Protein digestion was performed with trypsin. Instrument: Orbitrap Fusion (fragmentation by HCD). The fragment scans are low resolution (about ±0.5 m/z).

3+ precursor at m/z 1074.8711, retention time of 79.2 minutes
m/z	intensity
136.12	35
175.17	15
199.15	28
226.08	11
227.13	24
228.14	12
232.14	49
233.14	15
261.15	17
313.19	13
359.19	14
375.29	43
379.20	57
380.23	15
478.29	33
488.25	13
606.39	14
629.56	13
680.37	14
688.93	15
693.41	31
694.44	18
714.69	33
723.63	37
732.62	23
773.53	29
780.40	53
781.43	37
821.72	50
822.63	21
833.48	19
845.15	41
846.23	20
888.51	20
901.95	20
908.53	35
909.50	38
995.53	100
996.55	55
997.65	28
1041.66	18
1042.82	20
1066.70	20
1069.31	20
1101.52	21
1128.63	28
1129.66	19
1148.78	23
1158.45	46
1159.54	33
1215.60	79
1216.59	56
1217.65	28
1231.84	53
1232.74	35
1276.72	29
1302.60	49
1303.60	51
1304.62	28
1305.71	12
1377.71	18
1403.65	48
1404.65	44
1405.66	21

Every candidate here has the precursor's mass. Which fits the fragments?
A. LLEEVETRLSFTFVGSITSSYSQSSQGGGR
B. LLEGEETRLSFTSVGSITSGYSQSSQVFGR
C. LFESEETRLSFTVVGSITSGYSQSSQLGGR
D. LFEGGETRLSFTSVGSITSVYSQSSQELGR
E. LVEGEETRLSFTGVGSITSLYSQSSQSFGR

Which one? B, LLEGEETRLSFTSVGSITSGYSQSSQVFGR. b and y ions matched to peaks: 3 for A, 21 for B, 6 for C, 6 for D and 8 for E.

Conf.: almost certain
Ion assignments: y1 175.17, y2 232.14, y3 379.20, y4 478.29, y5 606.39, y6 693.41, y7 780.40, y8 908.53, y9 995.53, y11 1215.60, y12 1302.60, y13 1403.65, y24++ 1276.72, b2 227.13, b9 1041.66, b10 1128.63, b12++ 688.93, b13++ 732.62, a2 199.15, b17-NH3++ or b17-H2O++ 901.95, y10 or b22++ 1158.45, imm Y 136.12, y3 isotope 380.23, y6 isotope 694.44, y9 isotope 996.55, b10 isotope 1129.66, y11 isotope 1216.59, y13 isotope 1404.65